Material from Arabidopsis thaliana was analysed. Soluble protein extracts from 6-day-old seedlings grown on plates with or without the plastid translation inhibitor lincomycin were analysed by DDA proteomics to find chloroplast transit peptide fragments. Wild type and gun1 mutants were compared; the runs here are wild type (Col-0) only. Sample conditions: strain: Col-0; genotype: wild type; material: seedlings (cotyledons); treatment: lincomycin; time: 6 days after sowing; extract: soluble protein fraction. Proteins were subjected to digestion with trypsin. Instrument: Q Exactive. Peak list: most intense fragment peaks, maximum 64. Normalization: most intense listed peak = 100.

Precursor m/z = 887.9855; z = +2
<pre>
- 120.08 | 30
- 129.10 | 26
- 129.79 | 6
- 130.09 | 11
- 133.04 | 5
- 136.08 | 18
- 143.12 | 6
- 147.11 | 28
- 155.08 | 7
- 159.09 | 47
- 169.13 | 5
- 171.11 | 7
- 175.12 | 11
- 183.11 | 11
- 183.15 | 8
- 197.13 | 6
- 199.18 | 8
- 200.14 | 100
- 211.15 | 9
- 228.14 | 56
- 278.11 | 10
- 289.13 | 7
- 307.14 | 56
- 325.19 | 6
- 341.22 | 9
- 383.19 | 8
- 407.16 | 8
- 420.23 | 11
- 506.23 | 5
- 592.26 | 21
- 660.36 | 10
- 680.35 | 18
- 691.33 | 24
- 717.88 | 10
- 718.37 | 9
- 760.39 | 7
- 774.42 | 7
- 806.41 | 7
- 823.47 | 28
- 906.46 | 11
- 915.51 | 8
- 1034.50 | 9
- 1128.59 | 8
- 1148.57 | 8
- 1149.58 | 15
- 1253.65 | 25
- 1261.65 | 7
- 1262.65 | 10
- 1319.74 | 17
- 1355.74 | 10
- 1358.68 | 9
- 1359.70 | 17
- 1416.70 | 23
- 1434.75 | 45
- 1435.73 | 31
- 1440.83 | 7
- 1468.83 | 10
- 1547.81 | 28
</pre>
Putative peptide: NILN[+0.9840]GTVFREPIIC[+57.0215]K
How sure: confident
Monoisotopic mass: 1773.9447 Da
Error: +6.6 ppm
Cleavages seen: 7 of 14
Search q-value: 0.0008
Species: Arabidopsis thaliana
Neutral mass: 1773.956 Da
Stretches of unproven order: N1-I2, G5-F8, R9-I12
Peaks accounted for: 147.11: y1+ +K, 307.14: y2+ +C[+57.0215], 420.23: y3+ +I, 915.51: y7+, 1319.74: y11+, 660.36: y11++, 1434.75: y12+ +N[+0.9840], 717.88: y12++, 1547.81: y13+ +L, 774.42: y13++, 228.14: b2+ +NI, 341.22: b3+ +L, 1355.74: b12+, 1468.83: b13+ +I, 129.10: y1-H2O+, 130.09: y1-NH3+, 1128.59: b10-NH3+, 806.41: b14-NH3++, 200.14: a2+, 1440.83: a13+, 183.15: internal PI-CO, 211.15: internal PI, 120.08: immonium F, 133.04: immonium C(cam)